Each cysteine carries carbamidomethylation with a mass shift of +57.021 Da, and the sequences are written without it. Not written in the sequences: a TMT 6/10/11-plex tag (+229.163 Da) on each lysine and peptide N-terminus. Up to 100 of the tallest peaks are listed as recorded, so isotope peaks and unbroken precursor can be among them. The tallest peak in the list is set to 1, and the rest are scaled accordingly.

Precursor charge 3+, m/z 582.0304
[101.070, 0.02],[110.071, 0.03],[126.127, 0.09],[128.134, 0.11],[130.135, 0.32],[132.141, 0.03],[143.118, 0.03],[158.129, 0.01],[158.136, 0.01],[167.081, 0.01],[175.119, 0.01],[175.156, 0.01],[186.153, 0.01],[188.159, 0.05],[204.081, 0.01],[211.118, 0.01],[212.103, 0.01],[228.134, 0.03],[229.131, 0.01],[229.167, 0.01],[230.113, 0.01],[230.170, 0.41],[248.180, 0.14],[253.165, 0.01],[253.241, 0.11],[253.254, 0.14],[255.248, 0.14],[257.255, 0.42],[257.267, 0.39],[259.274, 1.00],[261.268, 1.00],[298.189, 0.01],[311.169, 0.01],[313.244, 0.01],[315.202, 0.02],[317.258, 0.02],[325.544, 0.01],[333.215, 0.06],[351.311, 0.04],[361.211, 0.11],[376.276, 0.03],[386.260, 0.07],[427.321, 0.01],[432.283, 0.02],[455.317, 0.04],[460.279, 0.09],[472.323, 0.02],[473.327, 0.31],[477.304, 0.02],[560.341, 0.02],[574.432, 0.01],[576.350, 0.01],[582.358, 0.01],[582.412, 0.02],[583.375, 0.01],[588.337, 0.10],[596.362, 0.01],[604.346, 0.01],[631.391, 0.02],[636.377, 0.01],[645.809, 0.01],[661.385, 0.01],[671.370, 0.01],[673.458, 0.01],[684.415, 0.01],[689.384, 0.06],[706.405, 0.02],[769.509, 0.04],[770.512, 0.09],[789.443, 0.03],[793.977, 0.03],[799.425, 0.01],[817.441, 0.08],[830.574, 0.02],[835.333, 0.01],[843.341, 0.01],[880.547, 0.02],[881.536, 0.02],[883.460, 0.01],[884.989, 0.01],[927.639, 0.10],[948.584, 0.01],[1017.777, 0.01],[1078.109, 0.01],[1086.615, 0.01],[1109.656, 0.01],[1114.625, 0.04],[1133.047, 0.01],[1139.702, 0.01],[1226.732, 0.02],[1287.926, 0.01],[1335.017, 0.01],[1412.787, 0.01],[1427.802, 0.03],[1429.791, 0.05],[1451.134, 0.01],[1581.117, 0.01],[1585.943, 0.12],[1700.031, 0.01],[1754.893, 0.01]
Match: MVQTQPKPK (confidence 90%)
Error: +0.5 ppm | Matched intensity: 30% | Source protein: Cystatin domain-containing protein (MGAL_10B014827, A0A8B6GXU9) | Protein positions: 234-242 | Organism: Mytilus galloprovincialis | Precursor neutral mass: 1743.069 Da | Order not fixed by the main ion series: P6-K7
Labelled peaks: 101.070 is Imm-Q; 126.127 is reporter ion; 128.134 is reporter ion; 130.135 is reporter ion; 230.170 is cleaved tag; 333.215 is a1; 361.211 is b1; 376.276 is y1; 432.283 is a2; 455.317 is y2-H2O; 460.279 is b2; 473.327 is y2; 560.341 is a3; 576.350 is p-NH3+++; 588.337 is b3; 636.377 is b7++; 661.385 is a4; 671.370 is b4-H2O; 689.384 is b4; 789.443 is a5; 799.425 is b5-H2O; 817.441 is b5; 927.639 is y4

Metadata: Sample species: Mytilus galloprovincialis. Recorded for this sample: material: oocytes; multiplexed conditions: seawater control, DMSO 1.5 M, ethylene glycol 1.5 M, each cryoprotectant with flash freezing or monitored slow freezing; fraction: 8. Enzyme: trypsin. Recorded on LTQ Orbitrap Elite.